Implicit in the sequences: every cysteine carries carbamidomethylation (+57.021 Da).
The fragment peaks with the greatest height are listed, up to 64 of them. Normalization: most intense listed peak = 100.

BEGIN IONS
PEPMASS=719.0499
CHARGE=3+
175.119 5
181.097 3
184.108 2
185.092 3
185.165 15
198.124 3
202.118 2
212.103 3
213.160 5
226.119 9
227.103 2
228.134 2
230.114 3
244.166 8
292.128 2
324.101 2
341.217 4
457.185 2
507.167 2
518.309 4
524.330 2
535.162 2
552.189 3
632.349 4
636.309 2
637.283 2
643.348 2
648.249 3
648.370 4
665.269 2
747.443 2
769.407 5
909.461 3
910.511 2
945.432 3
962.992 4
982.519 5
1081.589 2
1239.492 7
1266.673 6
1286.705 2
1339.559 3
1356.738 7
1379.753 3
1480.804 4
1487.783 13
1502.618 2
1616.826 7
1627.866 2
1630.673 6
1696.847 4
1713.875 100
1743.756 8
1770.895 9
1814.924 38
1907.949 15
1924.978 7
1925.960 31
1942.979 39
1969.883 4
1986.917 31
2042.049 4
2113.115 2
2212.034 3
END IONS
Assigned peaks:
1713.875,y14
1942.979,y16
1814.924,y15
1925.960,y16-NH3
185.165,a2
1487.783,y12
226.119,int(QP)
1924.978,y16-H2O
1356.738,y11
1616.826,y13
213.160,b2
175.119,y1
962.992,y16-H2O^2+
2042.049,y17
341.217,b3
1696.847,y14-NH3
212.103,int(QT-H2O)
230.114,int(QT)
198.124,int(QP-CO)
228.134,int(VQ)
227.103,int(PE)
524.330,y4-NH3
202.118,int(QT-CO)
Rank 1: IVQTPEMACELTLQPIRR
Confidence: confident
Formula: C92H159N27O28S2 | Calculated monoisotopic mass: 2154.1289 Da | Precursor mass error: -0.5 ppm | Intensity explained: 63% | Bond coverage: 8 of 17 | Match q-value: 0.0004 | From protein: Uroporphyrinogen decarboxylase (NEMVEDRAFT_v1g190553, A7SJQ0) | Location: 59-76 | Neutral mass: 2154.128 Da

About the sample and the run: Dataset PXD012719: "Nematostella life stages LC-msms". Sample origin: Nematostella vectensis. Proteins were proteolysed with trypsin. The mass spectrometer used for acquisition was Q Exactive. Fragment m/z values are singly charged equivalents where a charge could be assigned, and as recorded otherwise.